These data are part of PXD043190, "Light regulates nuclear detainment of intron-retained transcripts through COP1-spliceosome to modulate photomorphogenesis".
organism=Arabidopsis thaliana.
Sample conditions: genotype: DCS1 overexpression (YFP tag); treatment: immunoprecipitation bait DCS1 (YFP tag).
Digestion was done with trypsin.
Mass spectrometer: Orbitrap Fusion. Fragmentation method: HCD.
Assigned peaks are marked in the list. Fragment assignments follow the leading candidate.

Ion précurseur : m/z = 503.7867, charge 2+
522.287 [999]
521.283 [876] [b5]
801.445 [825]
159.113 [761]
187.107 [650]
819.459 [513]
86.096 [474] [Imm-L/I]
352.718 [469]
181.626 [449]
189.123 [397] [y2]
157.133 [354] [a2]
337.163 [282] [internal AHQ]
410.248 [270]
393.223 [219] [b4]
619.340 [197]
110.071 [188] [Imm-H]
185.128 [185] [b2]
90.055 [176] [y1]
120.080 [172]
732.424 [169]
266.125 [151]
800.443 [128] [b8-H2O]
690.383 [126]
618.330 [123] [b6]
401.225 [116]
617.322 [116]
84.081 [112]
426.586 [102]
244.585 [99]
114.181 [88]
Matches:
1. ALAHQPISVA | firm, 98%
Modifications: none | Formula: C45H75N13O13 | Calculated monoisotopic mass: 1005.5607 Da | Precursor error: -1.9 ppm | Cleavages seen: 6 of 9 | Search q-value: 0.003 | Precursor neutral mass: 1005.559 Da | Cleavage: one end was not made by the enzyme